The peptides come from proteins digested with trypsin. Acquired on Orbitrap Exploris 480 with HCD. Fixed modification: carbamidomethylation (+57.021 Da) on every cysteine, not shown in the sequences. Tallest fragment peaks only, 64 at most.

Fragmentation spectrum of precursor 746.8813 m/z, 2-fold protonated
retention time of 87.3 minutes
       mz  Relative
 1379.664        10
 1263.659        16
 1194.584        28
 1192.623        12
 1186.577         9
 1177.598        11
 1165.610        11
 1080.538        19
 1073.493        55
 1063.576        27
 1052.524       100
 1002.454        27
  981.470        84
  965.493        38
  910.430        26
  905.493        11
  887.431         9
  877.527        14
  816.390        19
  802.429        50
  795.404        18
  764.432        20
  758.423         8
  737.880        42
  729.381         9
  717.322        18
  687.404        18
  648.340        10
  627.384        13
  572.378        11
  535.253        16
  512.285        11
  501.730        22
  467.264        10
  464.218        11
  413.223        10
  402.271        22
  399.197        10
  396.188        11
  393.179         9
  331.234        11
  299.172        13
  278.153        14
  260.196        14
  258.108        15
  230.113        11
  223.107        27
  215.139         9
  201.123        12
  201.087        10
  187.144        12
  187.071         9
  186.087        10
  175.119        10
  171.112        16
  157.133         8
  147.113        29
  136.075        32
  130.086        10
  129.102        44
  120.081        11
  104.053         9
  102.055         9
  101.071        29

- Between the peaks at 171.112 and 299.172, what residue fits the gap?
  That is a gap of 128.060, so it matches glutamine (Q) (residue mass 128.059).

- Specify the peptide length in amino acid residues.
  It contains 14 residues.

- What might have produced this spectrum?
  IGQNVADFLAADMK
Confidence: 90%
Alternatives: nothing close

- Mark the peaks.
  imm(Q) 101.071, imm(M) 104.053, imm(F) 120.081, y1-H2O 129.102, y1-NH3 130.086, y1 147.113, b2 171.112, internal AAD 258.108, y2 278.153, b3 299.172, y3 393.179, b4-NH3 396.188, internal GQNV 399.197, y4 464.218, b5 512.285, y5 535.253, y6 648.340, parent-H2O++ 737.880, y7 795.404, y8 910.430, y9 981.470, y10 1080.538, y11 1194.584, y13 1379.664
Apparently also in the isolation window: MKAEEQVADAISYDDAVAALK, charge 3, m/z 746.70; its peaks: y2 260.196, y3 331.234, y4 402.271, y6 572.378, y7 687.404, b6 717.322, y8 802.429, b7 816.390, b8 887.431, y9 965.493, b9 1002.454, y10 1052.524, b10 1073.493, y11 1165.610, b11 1186.577